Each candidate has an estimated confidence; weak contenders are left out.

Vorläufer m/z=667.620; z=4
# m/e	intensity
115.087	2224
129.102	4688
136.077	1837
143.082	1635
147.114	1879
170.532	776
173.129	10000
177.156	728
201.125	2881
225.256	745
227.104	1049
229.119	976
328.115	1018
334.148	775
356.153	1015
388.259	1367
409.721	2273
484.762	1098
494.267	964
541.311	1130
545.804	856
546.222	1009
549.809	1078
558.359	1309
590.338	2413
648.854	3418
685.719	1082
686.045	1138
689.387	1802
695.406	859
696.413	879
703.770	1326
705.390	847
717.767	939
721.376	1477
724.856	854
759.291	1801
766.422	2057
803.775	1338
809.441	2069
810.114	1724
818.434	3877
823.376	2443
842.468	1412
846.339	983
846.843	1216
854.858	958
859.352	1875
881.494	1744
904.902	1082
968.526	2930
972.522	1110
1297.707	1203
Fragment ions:
mz,ion
115.087,a2
129.102,y1-H2O
143.082,b2
147.114,y1
201.125,y2-NH3
388.259,y4
484.762,y10²⁺
494.267,b9²⁺
541.311,y11²⁺
558.359,y6
648.854,y14²⁺
685.719,y21³⁺
705.390,y15²⁺
766.422,y23³⁺
809.441,y24³⁺
842.468,y25³⁺
881.494,y9
968.526,y10
Peptide: AAVEEIFRAALSLGGTLSGEHGIGIAK
Estimated confidence: secure, 99%
Molecular formula: C118H195N33O37
Neutral mass: 2666.451 Da

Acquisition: Derived from Desulfofundulus sp. TPOSR. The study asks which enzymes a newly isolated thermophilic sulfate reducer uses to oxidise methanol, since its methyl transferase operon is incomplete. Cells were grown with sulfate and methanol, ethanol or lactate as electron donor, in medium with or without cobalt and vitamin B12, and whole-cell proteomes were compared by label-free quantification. Conditions of this sample: strain: TPOSR (DSM 110707); genome: GCF_011393055.1; material: cells; treatment: lactate (20 mM) as electron donor; time: mid-exponential phase. Digest: trypsin. Recorded with HCD fragmentation (instrument: Orbitrap Exploris 480).